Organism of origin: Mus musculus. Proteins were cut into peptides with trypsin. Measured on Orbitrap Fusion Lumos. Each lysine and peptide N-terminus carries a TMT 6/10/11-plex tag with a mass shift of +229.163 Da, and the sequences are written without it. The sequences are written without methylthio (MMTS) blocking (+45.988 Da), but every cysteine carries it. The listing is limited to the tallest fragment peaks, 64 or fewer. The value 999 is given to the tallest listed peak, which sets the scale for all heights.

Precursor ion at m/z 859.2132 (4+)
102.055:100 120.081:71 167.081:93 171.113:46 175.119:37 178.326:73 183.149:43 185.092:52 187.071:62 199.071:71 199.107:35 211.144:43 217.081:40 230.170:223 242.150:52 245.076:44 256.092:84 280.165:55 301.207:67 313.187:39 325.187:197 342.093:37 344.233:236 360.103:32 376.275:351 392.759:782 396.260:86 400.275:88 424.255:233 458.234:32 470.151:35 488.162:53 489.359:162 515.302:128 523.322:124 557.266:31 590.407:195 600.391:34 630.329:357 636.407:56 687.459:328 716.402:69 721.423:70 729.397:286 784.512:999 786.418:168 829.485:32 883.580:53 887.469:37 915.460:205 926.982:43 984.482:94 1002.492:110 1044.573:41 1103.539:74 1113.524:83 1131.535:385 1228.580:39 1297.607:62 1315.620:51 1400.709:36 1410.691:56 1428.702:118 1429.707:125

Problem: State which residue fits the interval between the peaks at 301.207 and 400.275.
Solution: The peaks are 99.068 apart, matching valine (V) with residue mass 99.068.

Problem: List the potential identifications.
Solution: AVN[+0.9840]DVGESEPSLPLNVVIQDDEVPPTIK (high)

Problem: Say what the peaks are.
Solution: 102.06 (imm E), 167.08 (int. PS-H2O), 171.11 (int. PT-CO), 183.15 (int. LP-CO), 185.09 (int. PS), 187.07 (int. GE), 199.07 (int. ES-H2O), 199.11 (int. PT), 211.14 (int. LP), 217.08 (int. ES), 230.17 (tag ion), 242.15 (int. IQ), 245.08 (int. DE), 301.21 (b1), 313.19 (int. NVV), 325.19 (int. PLN), 342.09 (int. DDE-H2O), 344.23 (y4++), 360.10 (int. DDE), 376.28 (y1), 392.76 (y5++), 400.28 (b2), 424.26 (int. PLNV), 488.16 (int. QDDE), 489.36 (y2), 515.30 (b3), 523.32 (int. PLNVV), 590.41 (y3), 630.33 (b4), 636.41 (int. PLNVVI), 687.46 (y4), 729.40 (b5), 784.51 (y5), 786.42 (b6), 883.58 (y6), 887.47 (a7), 915.46 (b7), 984.48 (b8-H2O), 1002.49 (b8), 1103.54 (a9), 1113.52 (b9-H2O), 1131.54 (b9), 1228.58 (b10), 1297.61 (b11-H2O), 1315.62 (b11), 1400.71 (a12), 1410.69 (b12-H2O), 1428.70 (b12), 1429.71 (b12 isotope)

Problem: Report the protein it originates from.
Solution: Titin (Ttn, A2ASS6), residues 17160 to 17187.

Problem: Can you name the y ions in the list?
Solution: y1, y2, y3, y4, y5 and y6.

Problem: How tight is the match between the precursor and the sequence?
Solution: theoretical_mz=859.2143; error=-1.3 ppm.

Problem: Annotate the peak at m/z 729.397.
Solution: That's b5 at m/z 729.397, in other words the first 5 residues (AVNDV), charge 1+.